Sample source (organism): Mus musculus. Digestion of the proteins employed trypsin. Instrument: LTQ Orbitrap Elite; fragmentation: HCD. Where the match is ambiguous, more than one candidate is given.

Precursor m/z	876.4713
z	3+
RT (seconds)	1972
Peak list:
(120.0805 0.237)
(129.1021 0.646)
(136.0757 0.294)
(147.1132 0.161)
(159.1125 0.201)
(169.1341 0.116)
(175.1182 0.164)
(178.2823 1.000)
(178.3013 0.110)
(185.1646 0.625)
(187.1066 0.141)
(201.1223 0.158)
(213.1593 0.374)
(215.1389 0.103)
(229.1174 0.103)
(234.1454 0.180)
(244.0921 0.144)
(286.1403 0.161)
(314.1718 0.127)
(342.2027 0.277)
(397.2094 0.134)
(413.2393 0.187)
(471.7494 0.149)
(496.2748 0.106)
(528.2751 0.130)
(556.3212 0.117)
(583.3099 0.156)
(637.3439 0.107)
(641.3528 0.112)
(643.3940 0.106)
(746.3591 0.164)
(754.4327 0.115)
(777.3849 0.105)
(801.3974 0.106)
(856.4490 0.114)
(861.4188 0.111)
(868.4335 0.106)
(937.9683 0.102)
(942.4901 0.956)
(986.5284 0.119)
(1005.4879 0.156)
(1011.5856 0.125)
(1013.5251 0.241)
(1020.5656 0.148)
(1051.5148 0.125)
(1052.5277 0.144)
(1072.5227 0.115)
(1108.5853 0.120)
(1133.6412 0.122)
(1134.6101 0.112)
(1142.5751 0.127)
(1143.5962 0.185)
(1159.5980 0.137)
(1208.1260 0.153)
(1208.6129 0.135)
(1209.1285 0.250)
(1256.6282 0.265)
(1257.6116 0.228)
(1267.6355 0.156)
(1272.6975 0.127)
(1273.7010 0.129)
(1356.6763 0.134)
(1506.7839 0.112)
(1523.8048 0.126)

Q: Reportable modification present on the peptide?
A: No.

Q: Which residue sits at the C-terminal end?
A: K (lysine).

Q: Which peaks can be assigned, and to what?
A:
y1 147.1132
y2 234.1454
y3 397.2094
y4 496.2748
y5 583.3099
y6 746.3591
y8 942.4901
y8 2+ 471.7494
y9 1013.5251
y10 1142.5751
y11 1256.6282
y20 2+ 1143.5962
y21 2+ 1208.1260
b2 213.1593
b3 342.2027
b4 413.2393
b6 641.3528
b7 754.4327
b11 1272.6975
y1-H2O 129.1021
y20-H2O 2+ 1134.6101
a2 185.1646
int(SV-CO) 159.1125
int(SV) 187.1066
int(LD-CO) 201.1223
int(LD) 229.1174
int(NE) 244.0921
int(LEA) 314.1718
imm. Y 136.0757
b11 M+1 1273.7010

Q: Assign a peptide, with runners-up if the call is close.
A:
* VLEALDLYNKLVNEAPVYSVYSK	confident, 99%

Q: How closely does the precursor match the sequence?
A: We calculate m/z 876.4704, so the error is +1.0 ppm.

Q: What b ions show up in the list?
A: b2, b3, b4, b6, b7 and b11.